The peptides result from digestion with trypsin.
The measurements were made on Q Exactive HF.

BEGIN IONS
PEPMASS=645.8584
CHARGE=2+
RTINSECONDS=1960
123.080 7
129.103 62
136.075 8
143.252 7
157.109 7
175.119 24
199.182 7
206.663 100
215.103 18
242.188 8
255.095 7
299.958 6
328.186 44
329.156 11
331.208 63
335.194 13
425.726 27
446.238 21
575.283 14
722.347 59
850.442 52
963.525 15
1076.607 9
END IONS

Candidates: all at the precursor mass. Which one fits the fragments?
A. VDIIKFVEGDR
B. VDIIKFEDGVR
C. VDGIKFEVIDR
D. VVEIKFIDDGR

B, that is, VDIIKFEDGVR. Counting the matched b and y ions gives 9 for A, 11 for B, 3 for C and 7 for D.

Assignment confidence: firm, 99%
Fragment annotation: 157.109 y1-18 | 175.119 y1 | 215.103 b2 | 242.188 int IK | 328.186 b3 | 331.208 y3 | 425.726 y7^2 | 446.238 y4 | 575.283 y5 | 722.347 y6 | 850.442 y7 | 963.525 y8 | 1076.607 y9